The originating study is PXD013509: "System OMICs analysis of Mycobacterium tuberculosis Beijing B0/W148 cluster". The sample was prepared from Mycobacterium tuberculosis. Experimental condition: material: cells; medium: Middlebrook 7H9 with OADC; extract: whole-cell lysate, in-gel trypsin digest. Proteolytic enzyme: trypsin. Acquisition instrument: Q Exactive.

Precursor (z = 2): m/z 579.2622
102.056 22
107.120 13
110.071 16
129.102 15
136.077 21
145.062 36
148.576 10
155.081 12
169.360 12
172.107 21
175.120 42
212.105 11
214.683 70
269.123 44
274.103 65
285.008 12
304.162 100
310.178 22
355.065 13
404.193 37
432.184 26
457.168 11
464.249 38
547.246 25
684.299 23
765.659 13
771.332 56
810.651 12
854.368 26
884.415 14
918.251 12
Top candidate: SGELSHQDER
Confidence: 99%
Modifications: none
Chemical formula: C45H72N16O20
Calculated mass: 1156.5109 Da
Matched intensity: 50%
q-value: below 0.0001
Source protein: Cyclic pyranopterin monophosphate synthase 2 (moaC2, P9WJR7)
Residues the ladder does not order: S1-G2, Q7-D8
Assignments:
102.056 22 imm E
107.120 13 ?
110.071 16 imm H
129.102 15 ?
136.077 21 ?
145.062 36 b2
148.576 10 ?
155.081 12 ?
169.360 12 ?
172.107 21 ?
175.120 42 y1
212.105 11 ?
214.683 70 ?
269.123 44 ?
274.103 65 b3
285.008 12 ?
304.162 100 y2
310.178 22 ?
355.065 13 ?
404.193 37 ?
432.184 26 ?
457.168 11 ?
464.249 38 ?
547.246 25 y4
684.299 23 y5
765.659 13 ?
771.332 56 y6
810.651 12 ?
854.368 26 b8
884.415 14 y7
918.251 12 ?